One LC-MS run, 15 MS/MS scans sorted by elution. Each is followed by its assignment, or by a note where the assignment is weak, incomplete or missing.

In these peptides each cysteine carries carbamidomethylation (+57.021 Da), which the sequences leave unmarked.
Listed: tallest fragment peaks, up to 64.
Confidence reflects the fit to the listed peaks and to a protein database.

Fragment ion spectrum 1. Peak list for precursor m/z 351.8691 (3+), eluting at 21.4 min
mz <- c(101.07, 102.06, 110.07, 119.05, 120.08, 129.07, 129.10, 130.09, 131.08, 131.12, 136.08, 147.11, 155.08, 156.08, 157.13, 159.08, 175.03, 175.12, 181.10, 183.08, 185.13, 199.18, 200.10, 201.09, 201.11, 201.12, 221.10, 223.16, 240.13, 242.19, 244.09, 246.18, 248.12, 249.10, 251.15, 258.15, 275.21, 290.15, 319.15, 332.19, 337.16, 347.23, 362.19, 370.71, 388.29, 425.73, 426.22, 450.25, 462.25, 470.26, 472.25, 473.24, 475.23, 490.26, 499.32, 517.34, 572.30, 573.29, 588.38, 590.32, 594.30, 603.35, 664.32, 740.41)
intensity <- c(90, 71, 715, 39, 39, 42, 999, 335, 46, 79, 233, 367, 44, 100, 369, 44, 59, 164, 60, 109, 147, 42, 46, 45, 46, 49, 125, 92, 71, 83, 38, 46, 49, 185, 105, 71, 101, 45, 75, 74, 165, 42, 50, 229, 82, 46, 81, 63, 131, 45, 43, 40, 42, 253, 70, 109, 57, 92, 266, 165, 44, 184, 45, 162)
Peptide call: LAQHLGTGQK via the M+1 peak
Reliability: near certain
Modified residues: none; Formula: C45H77N15O14; Monoisotopic mass: 1051.5774 Da; Matched intensity: 59%; Order not shown by the fragments: G6-T7, G8-Q9
Peak identities:
| m/z | ion |
|---|---|
| 129.10 | y1-18 |
| 110.07 | immonium H |
| 157.13 | a2 |
| 147.11 | y1 |
| 130.09 | y1-17 |
| 490.26 | y5 |
| 370.71 | y7^2+ |
| 603.35 | y6 |
| 337.16 | int. AQH |
| 740.41 | y7 |
| 185.13 | b2 |
| 251.15 | int. HL |
| 223.16 | int. HL-28 |
| 101.07 | immonium Q |
| 426.22 | y8-17^2+ |
| 332.19 | y3 |
| 258.15 | y2-17 |
| 450.25 | b4 |
| 200.10 | int. AQ |
| 131.08 | int. GT-28 |
| 425.73 | y8-18^2+ |
| 470.26 | y9^2+ |
| 159.08 | int. GT |
| 472.25 | y5-18 |

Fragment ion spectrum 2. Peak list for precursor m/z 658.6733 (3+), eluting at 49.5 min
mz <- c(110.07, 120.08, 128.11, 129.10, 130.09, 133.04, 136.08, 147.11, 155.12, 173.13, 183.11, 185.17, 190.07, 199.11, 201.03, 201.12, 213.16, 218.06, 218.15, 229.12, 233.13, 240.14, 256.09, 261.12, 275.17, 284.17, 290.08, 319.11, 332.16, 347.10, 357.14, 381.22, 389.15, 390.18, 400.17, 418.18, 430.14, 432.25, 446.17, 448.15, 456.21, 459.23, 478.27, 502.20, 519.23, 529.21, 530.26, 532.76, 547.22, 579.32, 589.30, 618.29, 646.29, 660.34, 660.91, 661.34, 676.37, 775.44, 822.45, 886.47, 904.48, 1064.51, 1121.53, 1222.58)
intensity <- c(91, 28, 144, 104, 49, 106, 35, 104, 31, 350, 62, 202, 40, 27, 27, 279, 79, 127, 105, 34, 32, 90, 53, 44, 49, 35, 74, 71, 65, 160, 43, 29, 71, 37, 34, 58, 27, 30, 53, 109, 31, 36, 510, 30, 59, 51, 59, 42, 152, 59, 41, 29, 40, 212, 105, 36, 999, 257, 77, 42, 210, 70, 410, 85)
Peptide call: IVEDATTN[Deamidated]GLHPQEIAHK
Reliability: long shot
Peak identities:
| m/z | ion |
|---|---|
| 185.17 | a2 |
| 129.10 | y1-18 |
| 147.11 | y1 |
| 110.07 | immonium H |
| 213.16 | b2 |
| 822.45 | y7 |
| 579.32 | y5-18 |
| 130.09 | y1-17 |
| 284.17 | y2 |

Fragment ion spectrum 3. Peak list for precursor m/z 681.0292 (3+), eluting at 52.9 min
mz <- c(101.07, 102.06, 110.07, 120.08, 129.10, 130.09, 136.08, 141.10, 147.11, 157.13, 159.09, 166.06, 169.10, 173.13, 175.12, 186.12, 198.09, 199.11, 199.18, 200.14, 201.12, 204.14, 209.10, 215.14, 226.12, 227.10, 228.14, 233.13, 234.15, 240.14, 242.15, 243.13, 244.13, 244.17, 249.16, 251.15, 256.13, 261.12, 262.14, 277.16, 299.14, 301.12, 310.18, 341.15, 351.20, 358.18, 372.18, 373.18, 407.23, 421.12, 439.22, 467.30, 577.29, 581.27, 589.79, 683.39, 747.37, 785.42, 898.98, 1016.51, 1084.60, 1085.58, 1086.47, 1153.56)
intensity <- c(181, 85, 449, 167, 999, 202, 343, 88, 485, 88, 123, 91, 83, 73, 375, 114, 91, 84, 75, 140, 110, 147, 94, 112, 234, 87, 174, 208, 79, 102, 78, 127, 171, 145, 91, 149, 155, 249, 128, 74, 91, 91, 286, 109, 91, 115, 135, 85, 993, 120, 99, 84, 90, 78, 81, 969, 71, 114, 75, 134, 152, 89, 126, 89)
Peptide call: DKNIGENGKPEQIIIEDK via the M+1 peak
Reliability: very likely
Modified residues: none; Formula: C87H146N24O32; Monoisotopic mass: 2039.0535 Da; Matched intensity: 30%; Source protein: Genetic interactor of prohibitin 7, mitochondrial (CAALFM_C703880CA, A0A1D8PRH4); Order not shown by the fragments: D1-K2, G5-K9, P10-E16
Peak identities:
| m/z | ion |
|---|---|
| 129.10 | y1-18 |
| 147.11 | y1 |
| 226.12 | b2-18 |
| 130.09 | y1-17 |
| 101.07 | immonium Q |
| 244.13 | b2 |
| 256.13 | b5-17^2+ |
| 1084.60 | y9 |
| 262.14 | y2 |
| 358.18 | b3 |
| 785.42 | y14^2+ |
| 341.15 | b3-17 |
| 227.10 | b2-17 |
| 102.06 | immonium E |
| 373.18 | y3-18 |
| 898.98 | y16^2+ |

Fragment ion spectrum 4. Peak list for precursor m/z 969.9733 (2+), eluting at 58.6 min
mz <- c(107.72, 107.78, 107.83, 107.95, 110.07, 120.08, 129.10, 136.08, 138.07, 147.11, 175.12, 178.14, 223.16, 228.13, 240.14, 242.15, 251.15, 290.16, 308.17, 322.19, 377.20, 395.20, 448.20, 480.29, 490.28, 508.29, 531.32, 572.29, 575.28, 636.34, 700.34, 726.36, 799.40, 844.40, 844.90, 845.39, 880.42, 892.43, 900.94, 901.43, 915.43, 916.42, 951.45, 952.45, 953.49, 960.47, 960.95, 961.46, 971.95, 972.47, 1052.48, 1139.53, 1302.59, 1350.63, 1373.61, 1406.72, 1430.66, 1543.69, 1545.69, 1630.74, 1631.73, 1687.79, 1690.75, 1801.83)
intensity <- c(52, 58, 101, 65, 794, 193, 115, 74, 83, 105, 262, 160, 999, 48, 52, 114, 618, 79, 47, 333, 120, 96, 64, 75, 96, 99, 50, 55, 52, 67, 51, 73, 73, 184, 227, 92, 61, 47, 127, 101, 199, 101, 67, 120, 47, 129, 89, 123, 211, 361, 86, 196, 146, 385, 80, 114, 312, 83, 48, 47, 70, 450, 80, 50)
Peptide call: HIGSIGAYSHSQGASYFR via the M+1 peak
Reliability: near certain
Modified residues: none; Formula: C86H124N26O26; Monoisotopic mass: 1936.9180 Da; Matched intensity: 67%; Source protein: Glutamate pyruvate transaminase (ALT1, A0A1D8PJP4); Order not shown by the fragments: S11-Q12, G13-A14, S15-Y16
Peak identities:
| m/z | ion |
|---|---|
| 223.16 | a2 |
| 110.07 | immonium H |
| 251.15 | b2 |
| 1687.79 | y16 |
| 322.19 | y2 |
| 1430.66 | y13 |
| 175.12 | y1 |
| 844.90 | y16^2+ 13C |
| 915.43 | y8 |
| 1139.53 | y10 |
| 120.08 | immonium F |
| 844.40 | y16^2+ |
| 1302.59 | y11 |
| 960.47 | parent-18^2+ |
| 900.94 | y17^2+ |
| 377.20 | b4-18 |
| 242.15 | int. IGA |
| 508.29 | b5 |
| 490.28 | b5-18 |
| 395.20 | b4 |
| 960.95 | parent-17^2+ |
| 1052.48 | y9 |
| 1373.61 | y12 |
| 290.16 | b3-18 |
| 480.29 | a5 |
| 136.08 | immonium Y |
| 799.40 | b8 |
| 636.34 | b7 |
| 572.29 | y4 |
| 700.34 | y6 |
| 892.43 | y17-17^2+ |
| 1630.74 | y15 |
| 308.17 | b3 |

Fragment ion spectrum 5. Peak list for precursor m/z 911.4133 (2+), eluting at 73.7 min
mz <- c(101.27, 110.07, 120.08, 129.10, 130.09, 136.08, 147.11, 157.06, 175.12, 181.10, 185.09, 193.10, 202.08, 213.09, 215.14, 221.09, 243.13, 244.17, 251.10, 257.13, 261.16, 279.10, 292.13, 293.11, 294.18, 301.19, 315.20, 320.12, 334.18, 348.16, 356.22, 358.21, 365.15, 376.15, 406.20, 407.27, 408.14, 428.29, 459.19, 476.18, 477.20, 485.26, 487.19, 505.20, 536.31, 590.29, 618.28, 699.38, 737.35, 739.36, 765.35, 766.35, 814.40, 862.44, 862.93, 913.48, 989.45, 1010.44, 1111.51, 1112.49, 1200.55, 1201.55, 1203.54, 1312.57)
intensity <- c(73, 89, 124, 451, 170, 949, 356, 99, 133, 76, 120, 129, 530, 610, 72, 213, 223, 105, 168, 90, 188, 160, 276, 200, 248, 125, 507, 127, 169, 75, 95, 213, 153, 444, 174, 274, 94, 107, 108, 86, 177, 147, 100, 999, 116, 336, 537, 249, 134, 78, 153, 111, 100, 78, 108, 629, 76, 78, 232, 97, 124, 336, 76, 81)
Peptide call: GYIYDVTSNSNSYGPGK
Reliability: likely
Peak identities:
| m/z | ion |
|---|---|
| 136.08 | immonium Y |
| 129.10 | y1-18 |
| 147.11 | y1 |
| 1111.51 | y11 |
| 221.09 | b2 |
| 358.21 | y4 |
| 130.09 | y1-17 |
| 334.18 | b3 |
| 365.15 | int. NSY |
| 193.10 | a2 |
| 301.19 | y3 |

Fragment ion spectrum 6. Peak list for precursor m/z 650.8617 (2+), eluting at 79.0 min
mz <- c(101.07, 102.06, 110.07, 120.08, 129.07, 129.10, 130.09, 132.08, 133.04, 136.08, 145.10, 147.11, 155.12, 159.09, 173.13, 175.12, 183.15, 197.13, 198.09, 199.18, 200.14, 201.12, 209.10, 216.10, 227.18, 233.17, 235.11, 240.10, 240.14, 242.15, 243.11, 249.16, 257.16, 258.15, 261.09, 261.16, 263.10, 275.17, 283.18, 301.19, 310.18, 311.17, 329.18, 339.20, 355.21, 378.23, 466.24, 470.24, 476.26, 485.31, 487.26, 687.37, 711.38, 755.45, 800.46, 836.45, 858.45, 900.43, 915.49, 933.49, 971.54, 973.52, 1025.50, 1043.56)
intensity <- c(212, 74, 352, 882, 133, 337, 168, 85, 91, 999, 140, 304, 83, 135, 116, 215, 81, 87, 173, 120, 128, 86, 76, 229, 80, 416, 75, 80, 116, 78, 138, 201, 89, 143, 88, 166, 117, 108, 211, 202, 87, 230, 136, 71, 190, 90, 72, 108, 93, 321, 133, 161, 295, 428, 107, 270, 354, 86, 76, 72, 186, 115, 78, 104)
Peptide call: AGSILFGAIDHAK via the M+1 peak
Reliability: near certain
Modified residues: none; Formula: C59H94N16O17; Monoisotopic mass: 1298.6983 Da; Matched intensity: 44%; Source protein: Secreted aspartic protease 9 (SAP9, Q59SU1); Order not shown by the fragments: A1-G2, G7-I9, H11-A12
Peak identities:
| m/z | ion |
|---|---|
| 120.08 | immonium F |
| 858.45 | y8 |
| 110.07 | immonium H |
| 129.10 | y1-18 |
| 147.11 | y1 |
| 711.38 | y7 |
| 311.17 | b4-18 |
| 216.10 | b3 |
| 101.07 | a2 |
| 301.19 | a4 |
| 355.21 | y3 |
| 971.54 | y9 |
| 198.09 | b3-18 |
| 130.09 | y1-17 |
| 258.15 | int. GSI |
| 329.18 | b4 |
| 129.07 | b2 |
| 200.14 | y2-18 |
| 240.14 | int. GSI-18 |
| 470.24 | y4 |
| 201.12 | y2-17 |
| 242.15 | int. GAI |

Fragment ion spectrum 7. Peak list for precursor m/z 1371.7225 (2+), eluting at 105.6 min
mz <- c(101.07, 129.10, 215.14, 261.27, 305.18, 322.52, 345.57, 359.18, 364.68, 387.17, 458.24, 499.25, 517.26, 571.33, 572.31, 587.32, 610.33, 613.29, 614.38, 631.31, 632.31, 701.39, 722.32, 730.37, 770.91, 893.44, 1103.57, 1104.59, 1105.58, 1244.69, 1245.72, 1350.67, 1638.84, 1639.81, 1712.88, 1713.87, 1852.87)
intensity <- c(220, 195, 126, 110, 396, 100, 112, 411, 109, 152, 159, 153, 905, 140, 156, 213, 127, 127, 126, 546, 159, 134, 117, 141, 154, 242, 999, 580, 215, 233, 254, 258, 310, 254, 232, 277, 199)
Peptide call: VMQVLESNKPQDGLVPIYVNPDTGK via the M+1 peak
Reliability: very likely
Modified residues: none; Formula: C121H197N31O39S; Monoisotopic mass: 2740.4106 Da; Matched intensity: 61%; Source protein: Mannosyl-oligosaccharide 1,2-alpha-mannosidase (MNS1, Q8J0Q0); Order not shown by the fragments: V1-Q3, E6-K9, P10-V15, P16-I17, P21-D22, T23-K25
Peak identities:
| m/z | ion |
|---|---|
| 1103.57 | y10 |
| 517.26 | y5 |
| 631.31 | y6 |
| 359.18 | b3 |
| 305.18 | y3 |
| 1638.84 | b15 |
| 1713.87 | y16 13C |
| 893.44 | y8 |
| 1712.88 | y16 |
| 101.07 | immonium Q |
| 587.32 | int. PIYVN |
| 129.10 | y1-18 |
| 458.24 | b4 |
| 499.25 | y5-18 |
| 730.37 | y7 |
| 571.33 | b5 |
| 613.29 | y6-18 |

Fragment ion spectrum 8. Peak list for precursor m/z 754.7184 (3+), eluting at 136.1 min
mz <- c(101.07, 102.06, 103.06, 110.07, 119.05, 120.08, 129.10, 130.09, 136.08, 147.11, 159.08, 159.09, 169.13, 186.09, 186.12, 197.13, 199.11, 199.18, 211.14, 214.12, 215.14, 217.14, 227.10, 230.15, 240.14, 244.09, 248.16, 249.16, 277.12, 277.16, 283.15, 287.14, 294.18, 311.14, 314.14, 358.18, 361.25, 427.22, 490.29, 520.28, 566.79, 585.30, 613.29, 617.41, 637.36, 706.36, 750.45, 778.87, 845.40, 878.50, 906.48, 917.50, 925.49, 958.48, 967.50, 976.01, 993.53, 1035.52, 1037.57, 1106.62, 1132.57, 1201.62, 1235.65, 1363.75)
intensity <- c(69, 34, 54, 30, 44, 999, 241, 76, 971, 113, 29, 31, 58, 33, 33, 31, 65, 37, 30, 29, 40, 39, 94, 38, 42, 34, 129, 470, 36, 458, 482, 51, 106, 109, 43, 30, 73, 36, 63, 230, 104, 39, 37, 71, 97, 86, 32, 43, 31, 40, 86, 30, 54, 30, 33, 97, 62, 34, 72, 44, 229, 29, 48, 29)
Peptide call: FYTGQATEKEIDQIFELTK via the M+1 peak
Reliability: near certain
Modified residues: none; Formula: C103H157N23O34; Monoisotopic mass: 2260.1263 Da; Matched intensity: 60%; Source protein: NADH dehydrogenase [ubiquinone] flavoprotein 1, mitochondrial (NDH51, Q59TD5); Order not shown by the fragments: F1-Y2, G4-E8
Peak identities:
| m/z | ion |
|---|---|
| 120.08 | immonium F |
| 136.08 | immonium Y |
| 283.15 | a2 |
| 129.10 | y1-18 |
| 248.16 | y2 |
| 147.11 | y1 |
| 311.14 | b2 |
| 637.36 | y5 |
| 976.01 | y17^2+ |
| 130.09 | y1-17 |
| 361.25 | y3 |
| 101.07 | immonium Q |
| 490.29 | y4 |
| 993.53 | y8 |
| 925.49 | y16^2+ |
| 287.14 | int. TGQ |
| 1235.65 | y10 |
| 1106.62 | y9 |
| 215.14 | int. LT |
| 878.50 | y7 |
| 230.15 | y2-18 |
| 277.12 | int. FE |
| 102.06 | immonium E |
| 244.09 | int. DQ |
| 967.50 | y17-17^2+ |
| 186.09 | int. GQ |
| 750.45 | y6 |
| 197.13 | int. LT-18 |
| 358.18 | int. TGQA |
| 1363.75 | y11 |
| 159.08 | int. TG |

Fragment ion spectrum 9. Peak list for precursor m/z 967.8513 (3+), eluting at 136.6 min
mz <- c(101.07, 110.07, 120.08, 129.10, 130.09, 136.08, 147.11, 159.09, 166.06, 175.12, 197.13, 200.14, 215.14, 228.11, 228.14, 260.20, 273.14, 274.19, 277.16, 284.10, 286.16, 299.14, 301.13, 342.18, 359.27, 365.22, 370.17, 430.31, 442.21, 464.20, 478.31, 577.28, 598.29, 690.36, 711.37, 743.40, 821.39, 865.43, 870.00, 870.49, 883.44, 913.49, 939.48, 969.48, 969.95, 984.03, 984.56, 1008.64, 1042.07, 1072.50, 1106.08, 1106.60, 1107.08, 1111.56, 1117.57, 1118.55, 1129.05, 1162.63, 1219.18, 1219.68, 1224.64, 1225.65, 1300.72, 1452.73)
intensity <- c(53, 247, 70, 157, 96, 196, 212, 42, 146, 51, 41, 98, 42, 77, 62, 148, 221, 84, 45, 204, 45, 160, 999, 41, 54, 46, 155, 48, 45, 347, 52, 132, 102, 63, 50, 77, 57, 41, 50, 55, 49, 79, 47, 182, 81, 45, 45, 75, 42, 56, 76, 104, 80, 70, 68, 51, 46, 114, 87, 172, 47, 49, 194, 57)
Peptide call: YHYLLEDLDEQGRPYPPGLITAVIK via the M+1 peak
Reliability: near certain
Modified residues: none; Formula: C135H206N32O39; Monoisotopic mass: 2899.5120 Da; Matched intensity: 60%; Source protein: Altered inheritance of mitochondria protein 36, mitochondrial (AIM36, Q5ALN1); Order not shown by the fragments: Y1-H2, E6-D9, E10-P14, P16-G18, I20-T21
Peak identities:
| m/z | ion |
|---|---|
| 301.13 | b2 |
| 464.20 | b3 |
| 110.07 | immonium H |
| 273.14 | a2 |
| 147.11 | y1 |
| 136.08 | immonium Y |
| 1300.72 | y23^2+ |
| 1219.68 | y22^2+ 13C |
| 129.10 | y1-18 |
| 260.20 | y2 |
| 577.28 | b4 |
| 1162.63 | y21^2+ |
| 130.09 | y1-17 |
| 1219.18 | y22^2+ |
| 1106.08 | y20^2+ |
| 1008.64 | y10 |
| 690.36 | b5 |
| 1072.50 | b18^2+ |
| 359.27 | y3 |
| 101.07 | immonium Q |
| 478.31 | int. PPGLI |
| 870.00 | y16^2+ |
| 430.31 | y4 |
| 365.22 | int. PPGL |
| 1129.05 | b19^2+ |
| 277.16 | int. YL |
| 215.14 | int. IT |
| 197.13 | int. IT-18 |
| 865.43 | b14^2+ |

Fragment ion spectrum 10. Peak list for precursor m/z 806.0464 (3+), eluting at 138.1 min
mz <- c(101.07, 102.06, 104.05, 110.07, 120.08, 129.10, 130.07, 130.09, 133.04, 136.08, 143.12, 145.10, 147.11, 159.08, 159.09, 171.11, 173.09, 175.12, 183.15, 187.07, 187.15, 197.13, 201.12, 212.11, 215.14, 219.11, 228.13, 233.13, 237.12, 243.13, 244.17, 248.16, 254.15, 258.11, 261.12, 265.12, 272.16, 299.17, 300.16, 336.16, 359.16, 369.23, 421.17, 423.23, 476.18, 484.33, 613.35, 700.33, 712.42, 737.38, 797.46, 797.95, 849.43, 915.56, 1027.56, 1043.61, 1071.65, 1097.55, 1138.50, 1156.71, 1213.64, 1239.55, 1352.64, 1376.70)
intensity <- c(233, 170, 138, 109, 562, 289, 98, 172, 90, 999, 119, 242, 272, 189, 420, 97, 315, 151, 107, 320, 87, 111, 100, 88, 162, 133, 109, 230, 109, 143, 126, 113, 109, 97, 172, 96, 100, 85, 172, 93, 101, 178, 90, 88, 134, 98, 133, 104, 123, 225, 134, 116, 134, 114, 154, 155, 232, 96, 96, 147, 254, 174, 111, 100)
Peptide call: DALETYEQLLTECPHYFSAK via the M+1 peak
Reliability: very likely
Modified residues: only the fixed ones; Formula: C108H159N25O36S; Monoisotopic mass: 2414.1100 Da; Matched intensity: 40%; Source protein: RNA polymerase-associated protein CTR9 (CTR9, A0A1D8PQM5); Order not shown by the fragments: D1-A2, E4-L9, E12-C13, P14-A19
Peak identities:
| m/z | ion |
|---|---|
| 136.08 | immonium Y |
| 120.08 | immonium F |
| 187.07 | b2 |
| 129.10 | y1-18 |
| 147.11 | y1 |
| 101.07 | immonium Q |
| 159.08 | a2 |
| 1239.55 | y10 |
| 130.09 | y1-17 |
| 300.16 | b3 |
| 102.06 | immonium E |
| 849.43 | y7 |
| 1352.64 | y11 |
| 110.07 | immonium H |
| 201.12 | y2-17 |
| 272.16 | a3 |
| 1138.50 | y9 |
| 133.04 | immonium C(cam) |
| 421.17 | int. YEQ |

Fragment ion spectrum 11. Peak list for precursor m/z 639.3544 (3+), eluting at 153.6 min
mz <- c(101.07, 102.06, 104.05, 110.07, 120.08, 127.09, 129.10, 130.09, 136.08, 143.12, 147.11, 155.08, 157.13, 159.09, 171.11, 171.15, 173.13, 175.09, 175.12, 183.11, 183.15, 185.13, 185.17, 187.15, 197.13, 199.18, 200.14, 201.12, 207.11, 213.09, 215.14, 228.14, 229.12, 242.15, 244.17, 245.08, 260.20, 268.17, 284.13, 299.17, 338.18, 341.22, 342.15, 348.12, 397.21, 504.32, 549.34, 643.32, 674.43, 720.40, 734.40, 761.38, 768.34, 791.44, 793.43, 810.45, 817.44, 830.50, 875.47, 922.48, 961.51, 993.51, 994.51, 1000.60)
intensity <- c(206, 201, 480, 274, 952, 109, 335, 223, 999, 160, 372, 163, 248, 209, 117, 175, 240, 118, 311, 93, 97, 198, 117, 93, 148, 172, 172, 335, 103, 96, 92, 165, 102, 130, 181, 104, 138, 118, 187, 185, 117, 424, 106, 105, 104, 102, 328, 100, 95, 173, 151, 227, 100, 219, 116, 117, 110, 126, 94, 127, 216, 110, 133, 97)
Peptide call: IANIVNGAGLAMATMDIIK
Reliability: near certain
Modified residues: none; Formula: C83H146N22O25S2; Monoisotopic mass: 1915.0271 Da; Error: +7.4 ppm; Matched intensity: 28%; Source protein: Succinate--CoA ligase [ADP-forming] subunit beta, mitochondrial (LSC2, A0A1D8PTB5); Cleavage: one end was not made by the enzyme; Order not shown by the fragments: I1-A2, I4-G9, T14-D16
Peak identities:
| m/z | ion |
|---|---|
| 104.05 | immonium M |
| 147.11 | y1 |
| 129.10 | y1-18 |
| 157.13 | a2 |
| 130.09 | y1-17 |
| 791.44 | y7 |
| 185.13 | b2 |
| 299.17 | b3 |
| 720.40 | y6 |
| 260.20 | y2 |
| 994.51 | y9 13C |
| 242.15 | int. AGL |
| 922.48 | y8 |
| 810.45 | b9 |
| 793.43 | b9-17 |
| 993.51 | y9 |
| 348.12 | int. TMD |
| 187.15 | y3^2+ |

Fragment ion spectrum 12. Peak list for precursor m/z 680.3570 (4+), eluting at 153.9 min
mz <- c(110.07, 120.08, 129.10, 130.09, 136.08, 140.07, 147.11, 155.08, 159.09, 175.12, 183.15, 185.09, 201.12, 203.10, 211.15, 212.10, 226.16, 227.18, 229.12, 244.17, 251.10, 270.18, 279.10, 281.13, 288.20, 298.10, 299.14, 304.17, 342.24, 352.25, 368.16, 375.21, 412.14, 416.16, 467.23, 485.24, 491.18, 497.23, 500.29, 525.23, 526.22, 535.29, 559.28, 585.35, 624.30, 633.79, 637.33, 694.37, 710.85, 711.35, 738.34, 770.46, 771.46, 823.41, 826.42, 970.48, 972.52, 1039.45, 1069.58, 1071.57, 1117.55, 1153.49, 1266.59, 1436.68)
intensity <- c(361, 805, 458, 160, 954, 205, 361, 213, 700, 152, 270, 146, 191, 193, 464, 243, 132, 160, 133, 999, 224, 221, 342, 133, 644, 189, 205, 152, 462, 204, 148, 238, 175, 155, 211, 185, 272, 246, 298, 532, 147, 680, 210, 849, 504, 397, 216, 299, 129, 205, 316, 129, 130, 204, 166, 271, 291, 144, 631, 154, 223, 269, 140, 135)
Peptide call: HCGGIVGGWDNLLGVIPGGSSVPIMPK via the M+1 peak
Reliability: near certain
Modified residues: only the fixed ones; Formula: C121H193N33O34S2; Monoisotopic mass: 2716.3829 Da; Matched intensity: 57%; Source protein: NADH dehydrogenase [ubiquinone] flavoprotein 1, mitochondrial (NDH51, Q59TD5); Order not shown by the fragments: H1-C2, W9-D10, L13-G14, V15-I16, G18-V22, P23-I24
Peak identities:
| m/z | ion |
|---|---|
| 244.17 | y2 |
| 585.35 | y5 |
| 159.09 | immonium W |
| 535.29 | y11^2+ |
| 1069.58 | y11 |
| 525.23 | b5 |
| 624.30 | b6 |
| 211.15 | int. IP |
| 129.10 | y1-18 |
| 633.79 | b12^2+ |
| 110.07 | immonium H |
| 147.11 | y1 |
| 738.34 | b8 |
| 972.52 | y10 |
| 183.15 | int. IP-28 |
| 1153.49 | b11 |
| 497.23 | a5 |
| 212.10 | int. PGG |
| 375.21 | y3 |
| 270.18 | int. GIV |
| 155.08 | int. PG |
| 299.14 | int. PGGS |
| 298.10 | b2 |
| 485.24 | int. PGGSSV |
| 412.14 | b4 |
| 227.18 | int. LL |
| 130.09 | y1-17 |
| 416.16 | int. WDN |
| 1039.45 | b10 |
| 1266.59 | b12 |
| 1436.68 | b14 |
| 226.16 | y2-18 |

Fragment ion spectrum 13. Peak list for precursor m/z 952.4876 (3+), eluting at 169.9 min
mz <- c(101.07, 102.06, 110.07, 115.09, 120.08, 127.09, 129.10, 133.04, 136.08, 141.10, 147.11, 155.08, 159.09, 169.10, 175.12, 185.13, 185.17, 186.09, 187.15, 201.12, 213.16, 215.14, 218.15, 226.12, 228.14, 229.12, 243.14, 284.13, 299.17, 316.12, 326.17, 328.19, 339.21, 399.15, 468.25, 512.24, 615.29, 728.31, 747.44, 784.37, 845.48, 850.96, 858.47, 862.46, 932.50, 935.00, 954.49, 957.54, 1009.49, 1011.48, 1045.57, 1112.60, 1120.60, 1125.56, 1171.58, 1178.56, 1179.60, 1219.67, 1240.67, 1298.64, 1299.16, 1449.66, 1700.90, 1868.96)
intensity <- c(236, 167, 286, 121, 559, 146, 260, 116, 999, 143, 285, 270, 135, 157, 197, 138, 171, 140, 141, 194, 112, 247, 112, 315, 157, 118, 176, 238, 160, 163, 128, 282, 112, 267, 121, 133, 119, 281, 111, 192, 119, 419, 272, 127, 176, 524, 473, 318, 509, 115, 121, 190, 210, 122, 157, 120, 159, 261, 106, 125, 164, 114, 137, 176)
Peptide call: IVDISYGGENGFNQAIELSAETLANVK via the M+3 peak
Reliability: long shot
Competing matches: IVDISYGGEN[Deamidated]GFNQAIELSAETLANVK via the M+2 peak (long shot); IVDISYGGENGFN[Deamidated]QAIELSAETLANVK via the M+2 peak (long shot)
The 1 Da shift has two readings: isotope or deamidation.
Peak identities, assuming the first:
| m/z | ion |
|---|---|
| 136.08 | immonium Y |
| 120.08 | immonium F |
| 147.11 | y1 |
| 328.19 | b3 |
| 129.10 | y1-18 |
| 101.07 | immonium Q |
| 932.50 | y9 |
| 185.17 | a2 |
| 102.06 | immonium E |
| 299.17 | int. LAN |
| 1045.57 | y10 |
| 845.48 | y8 |
| 213.16 | b2 |

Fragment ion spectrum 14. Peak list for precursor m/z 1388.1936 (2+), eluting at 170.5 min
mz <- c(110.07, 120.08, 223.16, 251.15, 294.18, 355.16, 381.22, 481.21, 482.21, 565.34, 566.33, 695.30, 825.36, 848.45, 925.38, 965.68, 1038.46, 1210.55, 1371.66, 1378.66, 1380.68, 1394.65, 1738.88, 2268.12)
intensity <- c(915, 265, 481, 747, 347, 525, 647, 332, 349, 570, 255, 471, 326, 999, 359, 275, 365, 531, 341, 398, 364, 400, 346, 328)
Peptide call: HLDDVDETLTAALEQFQPADAISFK via the M+1 peak
Reliability: very likely
Modified residues: none; Formula: C123H188N30O43; Monoisotopic mass: 2773.3447 Da; Matched intensity: 76%; Source protein: Acetyl-CoA carboxylase (ACC1, A0A1D8PRR7); Order not shown by the fragments: H1-L2, V5-D6, E7-T8, T10-A11, A12-L13, E14-Q17, P18-D20, A21-I22, F24-K25
Peak identities:
| m/z | ion |
|---|---|
| 848.45 | y8 |
| 110.07 | immonium H |
| 251.15 | b2 |
| 381.22 | y3 |
| 565.34 | y5 |
| 1210.55 | b11 |
| 355.16 | int. PADA |
| 223.16 | a2 |
| 695.30 | b6 |
| 1378.66 | parent-18^2+ |
| 1038.46 | b9 |
| 1380.68 | y12 |
| 925.38 | b8 |
| 294.18 | y2 |
| 481.21 | b4 |
| 120.08 | immonium F |

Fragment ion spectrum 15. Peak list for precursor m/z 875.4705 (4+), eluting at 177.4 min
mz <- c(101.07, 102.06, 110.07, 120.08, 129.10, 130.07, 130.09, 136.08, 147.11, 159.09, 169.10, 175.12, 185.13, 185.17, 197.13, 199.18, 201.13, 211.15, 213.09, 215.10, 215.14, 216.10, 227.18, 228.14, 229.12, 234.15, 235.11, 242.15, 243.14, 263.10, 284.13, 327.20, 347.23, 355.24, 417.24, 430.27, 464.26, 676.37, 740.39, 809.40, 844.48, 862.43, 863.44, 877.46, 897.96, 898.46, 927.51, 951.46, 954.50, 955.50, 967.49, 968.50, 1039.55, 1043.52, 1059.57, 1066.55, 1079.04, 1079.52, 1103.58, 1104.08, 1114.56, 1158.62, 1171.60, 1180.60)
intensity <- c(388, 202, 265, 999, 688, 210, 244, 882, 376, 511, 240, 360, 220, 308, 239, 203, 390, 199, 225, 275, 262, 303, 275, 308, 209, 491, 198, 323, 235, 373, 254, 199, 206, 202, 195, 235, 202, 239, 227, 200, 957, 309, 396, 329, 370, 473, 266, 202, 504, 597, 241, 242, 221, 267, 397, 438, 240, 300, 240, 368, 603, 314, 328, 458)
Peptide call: no reliable match

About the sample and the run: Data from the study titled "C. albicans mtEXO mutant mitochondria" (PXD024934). Sample organism: Candida albicans. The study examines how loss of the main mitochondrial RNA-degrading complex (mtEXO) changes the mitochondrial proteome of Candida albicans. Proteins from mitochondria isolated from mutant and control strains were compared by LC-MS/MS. Experimental condition: material: isolated mitochondria; extract: FASP trypsin digest. The peptides come from proteins digested with trypsin. The instrument in this experiment was LTQ Orbitrap Elite; ions were fragmented by HCD.